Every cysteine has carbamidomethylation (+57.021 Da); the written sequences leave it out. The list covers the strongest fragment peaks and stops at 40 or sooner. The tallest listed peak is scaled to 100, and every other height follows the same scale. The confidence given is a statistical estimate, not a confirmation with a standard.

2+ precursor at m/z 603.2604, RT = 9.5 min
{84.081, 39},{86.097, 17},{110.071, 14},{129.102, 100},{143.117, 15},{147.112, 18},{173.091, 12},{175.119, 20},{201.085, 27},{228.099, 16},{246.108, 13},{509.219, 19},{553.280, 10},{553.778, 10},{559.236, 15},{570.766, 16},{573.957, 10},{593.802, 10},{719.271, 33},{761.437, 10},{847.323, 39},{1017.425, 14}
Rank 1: STGLQCSHCR
Estimated confidence: 99%
Mods: only the fixed ones; Monoisotopic mass: 1204.5077 Da; Precursor error: -1.2 ppm; Intensity explained: 42%; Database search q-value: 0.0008; Source protein: C2H2-type domain-containing protein (100117948, A0A7M7IPE9); Residues: 549-558
What each peak is:
{84.081, 39} n/a,{86.097, 17} imm. L/I,{110.071, 14} imm. H,{129.102, 100} n/a,{143.117, 15} n/a,{147.112, 18} n/a,{173.091, 12} n/a,{175.119, 20} y1+,{201.085, 27} n/a,{228.099, 16} b3-H2O+,{246.108, 13} b3+,{509.219, 19} y8++,{553.280, 10} n/a,{553.778, 10} n/a,{559.236, 15} y4+,{570.766, 16} n/a,{573.957, 10} n/a,{593.802, 10} n/a,{719.271, 33} y5+,{761.437, 10} n/a,{847.323, 39} y6+,{1017.425, 14} y8+

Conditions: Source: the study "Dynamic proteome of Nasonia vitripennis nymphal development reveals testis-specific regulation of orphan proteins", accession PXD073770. Sample source (organism): Nasonia vitripennis. Protein digestion was performed with trypsin. The measurements were made on Q Exactive HF.